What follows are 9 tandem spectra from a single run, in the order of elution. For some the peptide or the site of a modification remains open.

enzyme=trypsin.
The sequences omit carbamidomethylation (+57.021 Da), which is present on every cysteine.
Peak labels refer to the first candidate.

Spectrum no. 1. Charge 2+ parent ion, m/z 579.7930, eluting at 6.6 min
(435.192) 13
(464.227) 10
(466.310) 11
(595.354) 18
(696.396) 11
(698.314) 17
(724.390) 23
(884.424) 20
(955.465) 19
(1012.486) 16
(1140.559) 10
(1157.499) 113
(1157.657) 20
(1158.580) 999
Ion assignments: b4 at 466.310 | b5 at 595.354 | b6 at 724.390 | b7 at 884.424 | b8 at 955.465 | b9 at 1012.486 | a6 at 696.396
Interpretation: RVPLEECAGK [0.90]
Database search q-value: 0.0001

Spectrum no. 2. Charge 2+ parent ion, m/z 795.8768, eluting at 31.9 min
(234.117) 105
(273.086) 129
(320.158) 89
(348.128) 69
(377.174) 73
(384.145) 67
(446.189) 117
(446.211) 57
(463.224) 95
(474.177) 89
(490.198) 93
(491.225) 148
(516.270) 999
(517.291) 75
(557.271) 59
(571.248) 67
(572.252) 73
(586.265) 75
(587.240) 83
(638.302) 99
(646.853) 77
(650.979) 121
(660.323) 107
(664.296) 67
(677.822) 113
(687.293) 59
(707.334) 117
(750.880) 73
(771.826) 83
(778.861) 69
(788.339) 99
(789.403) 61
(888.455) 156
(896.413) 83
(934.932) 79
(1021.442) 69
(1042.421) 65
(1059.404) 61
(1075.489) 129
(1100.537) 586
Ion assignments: y5 at 516.270 | y7 at 789.403 | y8 at 888.455 | y10 at 1100.537 | b3 at 320.158 | b5 at 491.225 | b10 at 1075.489 | b6-NH3 at 571.248
Interpretation: GYVGNPDVCIPANSK [0.90]
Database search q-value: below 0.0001

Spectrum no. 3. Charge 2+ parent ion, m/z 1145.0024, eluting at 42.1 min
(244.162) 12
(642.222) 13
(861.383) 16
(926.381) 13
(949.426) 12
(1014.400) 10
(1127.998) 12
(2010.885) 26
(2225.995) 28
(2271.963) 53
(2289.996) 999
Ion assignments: y2 at 244.162 | y8 at 861.383 | y20 at 2010.885 | b5 at 642.222 | b8 at 926.381
Interpretation: MFSEM[Oxidation]GLNSTGGLSNNSNGMPK [0.45]; M[Oxidation]FSEMGLNSTGGLSNNSNGMPK [0.15]; another sequence or form [0.40]

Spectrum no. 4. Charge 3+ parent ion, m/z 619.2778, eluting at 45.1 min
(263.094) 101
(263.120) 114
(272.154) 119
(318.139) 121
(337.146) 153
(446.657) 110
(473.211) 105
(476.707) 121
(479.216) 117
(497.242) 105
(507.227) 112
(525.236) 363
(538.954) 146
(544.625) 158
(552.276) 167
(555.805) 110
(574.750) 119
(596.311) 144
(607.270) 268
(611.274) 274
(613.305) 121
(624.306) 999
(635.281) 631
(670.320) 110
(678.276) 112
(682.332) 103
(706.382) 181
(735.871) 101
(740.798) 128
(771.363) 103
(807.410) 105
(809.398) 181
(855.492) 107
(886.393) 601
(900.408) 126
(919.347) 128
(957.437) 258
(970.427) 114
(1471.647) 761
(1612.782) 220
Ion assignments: y5 at 635.281 | y5²⁺ at 318.139 | y8 at 970.427 | b5 at 525.236 | b5²⁺ at 263.120 | b6 at 624.306 | b7 at 771.363 | b8 at 886.393 | b9 at 957.437 | b9²⁺ at 479.216 | b11²⁺ at 611.274 | y8-H2O²⁺ at 476.707 | b5-H2O at 507.227 | b6-NH3 at 607.270 | a5 at 497.242 | a6 at 596.311
Interpretation: THNTAVFDAYTPEMMK [0.90]
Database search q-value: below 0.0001

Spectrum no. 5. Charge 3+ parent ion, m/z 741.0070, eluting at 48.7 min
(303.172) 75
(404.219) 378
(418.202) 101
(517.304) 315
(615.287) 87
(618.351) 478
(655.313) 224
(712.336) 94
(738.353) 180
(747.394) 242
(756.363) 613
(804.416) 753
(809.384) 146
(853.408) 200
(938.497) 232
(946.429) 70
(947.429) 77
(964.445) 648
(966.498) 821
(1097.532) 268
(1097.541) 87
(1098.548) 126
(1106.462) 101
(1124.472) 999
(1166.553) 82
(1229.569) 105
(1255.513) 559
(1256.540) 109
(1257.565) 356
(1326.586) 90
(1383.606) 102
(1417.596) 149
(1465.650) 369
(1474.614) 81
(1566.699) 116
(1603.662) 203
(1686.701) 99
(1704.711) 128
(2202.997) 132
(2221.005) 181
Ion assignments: y2 at 303.172 | y3 at 404.219 | y4 at 517.304 | y5 at 618.351 | y6 at 747.394 | y7 at 804.416 | y8 at 964.445 | y9 at 1124.472 | y10 at 1255.513 | y12 at 1465.650 | y13 at 1566.699 | b6 at 655.313 | b7 at 756.363 | b8 at 853.408 | b9 at 966.498 | b10 at 1097.541 | b11 at 1257.565 | b12 at 1417.596 | b13 at 1474.614 | b14 at 1603.662 | b15 at 1704.711 | y8-H2O at 946.429 | y8-NH3 at 947.429 | y9-H2O at 1106.462 | b7-H2O at 738.353 | b8-H2O²⁺ at 418.202 | b15-H2O at 1686.701 | a9 at 938.497 | a11 at 1229.569 | prec at 2221.005
Interpretation: AFEHGITPIMCCGETLTQR [0.99]
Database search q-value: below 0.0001

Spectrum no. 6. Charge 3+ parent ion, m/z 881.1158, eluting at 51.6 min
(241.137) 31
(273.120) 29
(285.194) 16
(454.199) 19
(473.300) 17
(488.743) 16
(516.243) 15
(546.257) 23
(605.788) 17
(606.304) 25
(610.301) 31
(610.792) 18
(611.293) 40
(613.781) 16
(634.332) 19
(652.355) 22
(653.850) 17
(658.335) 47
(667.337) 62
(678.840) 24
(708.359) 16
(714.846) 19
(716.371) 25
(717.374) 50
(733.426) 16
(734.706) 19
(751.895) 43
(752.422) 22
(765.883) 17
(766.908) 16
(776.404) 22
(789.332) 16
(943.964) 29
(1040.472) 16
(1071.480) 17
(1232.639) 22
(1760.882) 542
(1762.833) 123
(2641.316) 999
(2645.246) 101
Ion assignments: y5 at 634.332 | y8 at 1040.472 | y10²⁺ at 605.788 | b11²⁺ at 546.257 | b12²⁺ at 610.301 | b14²⁺ at 716.371 | b15²⁺ at 751.895 | y13-H2O²⁺ at 766.908 | b13-NH3²⁺ at 658.335 | prec at 2641.316
Interpretation: YGLGSKDTTPAQIVAVYENTEKEK [0.60]; another sequence or form [0.40]

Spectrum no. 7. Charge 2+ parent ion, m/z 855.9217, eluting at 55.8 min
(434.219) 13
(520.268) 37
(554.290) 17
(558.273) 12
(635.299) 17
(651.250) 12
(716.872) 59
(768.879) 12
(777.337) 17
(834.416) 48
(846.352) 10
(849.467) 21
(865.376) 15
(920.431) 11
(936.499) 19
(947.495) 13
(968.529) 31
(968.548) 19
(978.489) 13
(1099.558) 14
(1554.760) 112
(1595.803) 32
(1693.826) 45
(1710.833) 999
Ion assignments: y4 at 434.219 | y8 at 834.416 | y9 at 947.495 | y13²⁺ at 716.872 | y14 at 1595.803 | b4 at 520.268 | b5 at 635.299 | b8 at 978.489 | prec at 1710.833
Interpretation: DYKLDEITDLATGEK [0.90]
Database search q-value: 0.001
Likely also present: ASPTSDFASPTYDLIK (2+), giving b8 at 777.337 | y7 at 849.467 | y8 at 936.499 | y14 at 1554.760

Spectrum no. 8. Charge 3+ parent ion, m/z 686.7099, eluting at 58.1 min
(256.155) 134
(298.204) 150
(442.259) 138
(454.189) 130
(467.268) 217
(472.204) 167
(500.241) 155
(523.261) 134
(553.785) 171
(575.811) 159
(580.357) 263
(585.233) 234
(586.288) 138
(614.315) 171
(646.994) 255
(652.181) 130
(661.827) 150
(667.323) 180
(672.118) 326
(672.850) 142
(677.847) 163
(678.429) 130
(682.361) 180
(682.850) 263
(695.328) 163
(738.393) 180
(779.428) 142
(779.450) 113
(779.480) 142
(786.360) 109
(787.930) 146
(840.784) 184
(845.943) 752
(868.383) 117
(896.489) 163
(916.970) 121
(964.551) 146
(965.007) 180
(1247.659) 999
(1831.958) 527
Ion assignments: y5 at 678.429 | y6 at 779.480 | y8 at 964.551 | y10²⁺ at 575.811 | y11 at 1247.659 | y13²⁺ at 738.393 | y14²⁺ at 787.930 | y17 at 1831.958 | y12-H2O²⁺ at 672.850 | y14-NH3²⁺ at 779.428
Interpretation: LLAADVIDPADGQTVLYKR [0.90]
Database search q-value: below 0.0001

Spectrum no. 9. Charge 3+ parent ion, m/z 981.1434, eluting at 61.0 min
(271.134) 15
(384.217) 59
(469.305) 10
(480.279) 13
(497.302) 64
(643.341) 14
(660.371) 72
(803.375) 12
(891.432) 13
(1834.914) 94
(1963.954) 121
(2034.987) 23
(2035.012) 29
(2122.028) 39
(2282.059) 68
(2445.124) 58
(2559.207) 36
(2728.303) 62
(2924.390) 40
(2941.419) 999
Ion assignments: y16 at 1834.914 | y17 at 1963.954 | y18 at 2034.987 | y19 at 2122.028 | y20 at 2282.059 | y21 at 2445.124 | y24 at 2728.303 | b4 at 384.217 | b5 at 497.302 | b6 at 660.371 | b5-NH3 at 480.279 | b6-NH3 at 643.341 | b7-NH3 at 803.375 | prec at 2941.419
Interpretation: NVGLLYCSAEPNSQYQVDTVKDALEK [0.90]
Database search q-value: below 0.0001